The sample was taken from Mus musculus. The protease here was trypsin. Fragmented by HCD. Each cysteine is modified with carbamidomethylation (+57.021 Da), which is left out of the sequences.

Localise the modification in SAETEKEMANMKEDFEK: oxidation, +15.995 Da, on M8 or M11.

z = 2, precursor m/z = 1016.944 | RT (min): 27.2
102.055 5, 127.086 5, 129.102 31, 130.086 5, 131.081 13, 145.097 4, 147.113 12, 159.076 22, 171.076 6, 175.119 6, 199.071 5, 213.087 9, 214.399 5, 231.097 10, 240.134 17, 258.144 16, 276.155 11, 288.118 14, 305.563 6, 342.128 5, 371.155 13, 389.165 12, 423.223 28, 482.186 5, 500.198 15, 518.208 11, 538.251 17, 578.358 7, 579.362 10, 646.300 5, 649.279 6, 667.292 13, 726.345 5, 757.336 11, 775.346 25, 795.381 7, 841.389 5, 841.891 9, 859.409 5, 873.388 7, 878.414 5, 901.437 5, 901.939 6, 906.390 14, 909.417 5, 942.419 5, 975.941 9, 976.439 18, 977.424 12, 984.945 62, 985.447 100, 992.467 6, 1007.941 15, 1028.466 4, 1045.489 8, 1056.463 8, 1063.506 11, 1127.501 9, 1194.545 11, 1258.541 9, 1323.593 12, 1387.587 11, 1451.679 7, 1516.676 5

It is on M11, making the peptide SAETEKEMANM(+15.99)KEDFEK. M11, not M8, is consistent with b8+ at 906.390, b9+ at 977.424 and y9+ at 1127.501.

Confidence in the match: 0.99
Peaks accounted for: 102.055 immonium E | 129.102 y1-H2O+ | 130.086 y1-NH3+ | 131.081 a2+ | 147.113 y1+ | 159.076 b2+ | 213.087 int(ET-H2O) | 231.097 int(ET) | 258.144 y2-H2O+ | 276.155 y2+ | 288.118 b3+ | 371.155 b4-H2O+ | 389.165 b4+ | 423.223 y3+ | 500.198 b5-H2O+ | 518.208 b5+ | 538.251 y4+ | 646.300 b6+ | 649.279 y5-H2O+ | 667.292 y5+ | 757.336 b7-H2O+ | 775.346 b7+ | 795.381 y6+ | 841.389 y14-CH4SO++ | 841.891 y14-CH4SO++ isotope | 873.388 y14++ | 906.390 b8+ | 942.419 y7+ | 977.424 b9+ | 984.945 prec-CH4SO++ | 985.447 prec-CH4SO++ isotope | 992.467 y8-CH4SO+ | 1007.941 prec-H2O++ | 1056.463 y8+ | 1063.506 y9-CH4SO+ | 1127.501 y9+ | 1194.545 y10-CH4SO+ | 1258.541 y10+ | 1323.593 y11-CH4SO+ | 1387.587 y11+ | 1451.679 y12-CH4SO+